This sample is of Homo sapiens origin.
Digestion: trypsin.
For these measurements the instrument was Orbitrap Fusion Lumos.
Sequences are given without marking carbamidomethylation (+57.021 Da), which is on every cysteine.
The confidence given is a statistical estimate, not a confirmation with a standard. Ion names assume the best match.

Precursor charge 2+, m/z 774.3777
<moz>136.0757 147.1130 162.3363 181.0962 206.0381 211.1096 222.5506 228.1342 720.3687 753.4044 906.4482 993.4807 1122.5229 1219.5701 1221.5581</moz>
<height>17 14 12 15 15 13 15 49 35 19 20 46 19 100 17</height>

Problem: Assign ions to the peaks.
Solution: {"720.37": "y6", "906.45": "y7 +W", "993.48": "y8 +S", "1122.52": "y9 +E", "1219.57": "y10 +P", "228.13": "b2 +LN", "211.11": "b2-17"}

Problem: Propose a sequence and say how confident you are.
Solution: LNTPESWMVESVR, 99%

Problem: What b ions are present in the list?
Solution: b2.

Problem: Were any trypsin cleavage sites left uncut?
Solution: No, none.

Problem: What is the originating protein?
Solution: UDP-glucose:glycoprotein glucosyltransferase 1 (UGGT1, Q9NYU2), residues 1074 to 1086.

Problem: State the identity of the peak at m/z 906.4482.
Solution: The peak at m/z 906.4482 is the ion y7, which here means the last 7 residues (WMVESVR), charge 1+.